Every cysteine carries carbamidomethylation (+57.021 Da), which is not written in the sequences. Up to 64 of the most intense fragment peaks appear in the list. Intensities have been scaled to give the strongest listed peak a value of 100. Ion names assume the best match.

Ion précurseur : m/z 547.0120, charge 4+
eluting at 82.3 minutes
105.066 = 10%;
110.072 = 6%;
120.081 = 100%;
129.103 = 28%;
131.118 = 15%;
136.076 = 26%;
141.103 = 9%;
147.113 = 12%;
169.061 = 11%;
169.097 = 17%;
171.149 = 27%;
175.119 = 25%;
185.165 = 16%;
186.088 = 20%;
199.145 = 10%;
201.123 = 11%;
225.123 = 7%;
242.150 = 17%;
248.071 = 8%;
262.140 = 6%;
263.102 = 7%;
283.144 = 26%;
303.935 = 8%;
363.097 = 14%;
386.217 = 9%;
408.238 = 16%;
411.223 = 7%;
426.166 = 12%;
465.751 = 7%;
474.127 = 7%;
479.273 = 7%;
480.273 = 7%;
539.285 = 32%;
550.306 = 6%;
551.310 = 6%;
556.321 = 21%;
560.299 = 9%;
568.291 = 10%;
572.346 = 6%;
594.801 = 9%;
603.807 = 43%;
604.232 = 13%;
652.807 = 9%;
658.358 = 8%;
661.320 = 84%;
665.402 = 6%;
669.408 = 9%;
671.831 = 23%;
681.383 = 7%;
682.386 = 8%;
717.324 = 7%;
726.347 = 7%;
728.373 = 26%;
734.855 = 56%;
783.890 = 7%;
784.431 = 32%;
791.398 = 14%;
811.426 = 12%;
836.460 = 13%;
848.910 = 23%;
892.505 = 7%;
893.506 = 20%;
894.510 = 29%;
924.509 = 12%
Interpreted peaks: 120.081 [F immonium], 175.119 [y1], 225.123 [b2-NH3], 242.150 [b2], 248.071 [int SC], 263.102 [int FD], 363.097 [int SCD], 408.238 [y6++], 465.751 [y7++], 539.285 [y8++], 560.299 [y4], 594.801 [y9-H2O++], 603.807 [y9++], 652.807 [y10-NH3++], 661.320 [y10++], 717.324 [b6], 726.347 [y11-NH3++], 734.855 [y11++], 791.398 [y12++], 848.910 [y13++]
Match: LQSCDLFDEFDRVPCKR
Confidence: secure
Theoretical neutral mass: 2184.0092 Da
Intensity explained: 46%
Cleavages seen: 11 of 16
Protein's organism: Mus musculus
Measured neutral mass: 2184.019 Da
Likely co-fragmented peptide: YFDLGLPNR (2+, m/z 547.79): 386.217 [y3], 426.166 [b3], 556.321 [y5], 669.408 [y6], 784.431 [y7]

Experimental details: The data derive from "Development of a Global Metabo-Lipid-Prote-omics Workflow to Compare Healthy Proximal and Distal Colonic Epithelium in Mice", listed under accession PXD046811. This sample is of Mus musculus origin. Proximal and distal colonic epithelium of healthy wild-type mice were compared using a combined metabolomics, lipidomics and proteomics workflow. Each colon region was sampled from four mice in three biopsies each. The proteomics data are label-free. Recorded for this sample: genotype: wild type; health: healthy. Protease used: trypsin. Mass spectrometer Q Exactive HF-X, fragmentation HCD.